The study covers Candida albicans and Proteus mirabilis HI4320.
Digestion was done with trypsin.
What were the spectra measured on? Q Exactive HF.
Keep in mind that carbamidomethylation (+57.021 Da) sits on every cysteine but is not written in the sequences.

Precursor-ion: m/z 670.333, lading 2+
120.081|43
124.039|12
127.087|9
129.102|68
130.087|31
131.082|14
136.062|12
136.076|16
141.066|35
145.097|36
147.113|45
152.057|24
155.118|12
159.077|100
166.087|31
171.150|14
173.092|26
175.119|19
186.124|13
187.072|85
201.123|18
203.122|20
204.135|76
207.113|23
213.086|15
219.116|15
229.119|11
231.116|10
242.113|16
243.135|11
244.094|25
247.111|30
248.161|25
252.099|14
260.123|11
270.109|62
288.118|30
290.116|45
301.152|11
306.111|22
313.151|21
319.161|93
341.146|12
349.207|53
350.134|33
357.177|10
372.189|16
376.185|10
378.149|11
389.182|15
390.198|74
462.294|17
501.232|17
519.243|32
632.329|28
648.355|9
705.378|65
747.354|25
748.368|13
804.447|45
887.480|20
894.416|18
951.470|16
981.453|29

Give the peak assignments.
147.11 y1 +K; 248.16 y2 +T; 349.21 y3 +T; 462.29 y4 +I; 648.36 y6 +GE; 705.38 y7 +G; 804.45 y8 +V; 951.47 y9 +M(ox); 159.08 b2 +TG; 290.12 b3 +M; 389.18 b4 +V; 129.10 y1-H2O; 130.09 y1-NH3; 887.48 y9-CH4SO; 141.07 b2-H2O; 131.08 a2; 244.09 int(GGE); 357.18 int(GGEI); 378.15 int(MVM(ox))

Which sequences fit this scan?
TGMVM(ox)VGGEITTK
Conf.: very strong, 99%

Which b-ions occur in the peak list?
b2, b3 and b4.

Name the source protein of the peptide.
S-adenosylmethionine synthase (metK, B4F1A5, Proteus mirabilis), residues 48 to 60.

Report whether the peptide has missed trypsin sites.
No missed sites.

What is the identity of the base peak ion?
The peak at m/z 159.077 belongs to b2, i.e. the first 2 residues (TG), charge 1+.